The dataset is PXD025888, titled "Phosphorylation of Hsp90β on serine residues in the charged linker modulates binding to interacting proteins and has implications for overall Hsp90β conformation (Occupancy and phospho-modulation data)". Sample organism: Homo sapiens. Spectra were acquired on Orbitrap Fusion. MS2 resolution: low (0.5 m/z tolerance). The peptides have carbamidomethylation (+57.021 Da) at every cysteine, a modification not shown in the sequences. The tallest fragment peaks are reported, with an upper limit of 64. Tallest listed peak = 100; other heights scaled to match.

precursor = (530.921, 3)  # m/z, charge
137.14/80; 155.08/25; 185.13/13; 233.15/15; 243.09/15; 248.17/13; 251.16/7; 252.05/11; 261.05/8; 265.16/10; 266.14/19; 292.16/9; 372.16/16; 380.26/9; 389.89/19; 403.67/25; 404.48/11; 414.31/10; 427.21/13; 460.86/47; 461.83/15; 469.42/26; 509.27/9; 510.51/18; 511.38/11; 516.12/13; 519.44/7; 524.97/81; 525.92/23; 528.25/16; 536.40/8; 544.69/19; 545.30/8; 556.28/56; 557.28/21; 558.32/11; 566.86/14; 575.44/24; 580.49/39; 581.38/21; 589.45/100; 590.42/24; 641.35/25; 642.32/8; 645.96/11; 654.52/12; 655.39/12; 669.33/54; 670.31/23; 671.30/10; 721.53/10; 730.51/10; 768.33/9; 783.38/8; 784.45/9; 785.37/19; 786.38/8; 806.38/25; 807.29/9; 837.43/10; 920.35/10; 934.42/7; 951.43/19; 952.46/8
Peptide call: R(+10)MEELHNQEMQK(+8) (confident)
Mods: a heavy SILAC label on R1 and a heavy SILAC label on K12
Share of listed intensity explained: 52%
Cleavages seen: 7 of 11
Protein: Splicing factor, proline- and glutamine-rich (SFPQ, P23246)
Organism: Homo sapiens
Precursor neutral mass: 1589.741 Da
Residues whose order the peaks leave open: R1-E3, Q8-E9, M10-Q11
Fragment matches: {"y1-H2O": 137.14, "y1": 155.08, "y2-H2O": 265.16, "y2-NH3": 266.14, "b6++": 403.67, "y3": 414.31, "b3": 427.21, "b7++": 460.86, "a4": 528.25, "b4": 556.28, "b4 13C": 557.28, "b9-H2O++": 580.49, "b9++": 589.45, "a5": 641.35, "b10-H2O++": 645.96, "b5": 669.33, "b5 13C": 670.31, "y5": 671.30, "y6": 785.37, "y6 13C": 786.38, "b6": 806.38, "b6 13C": 807.29, "b7": 920.35}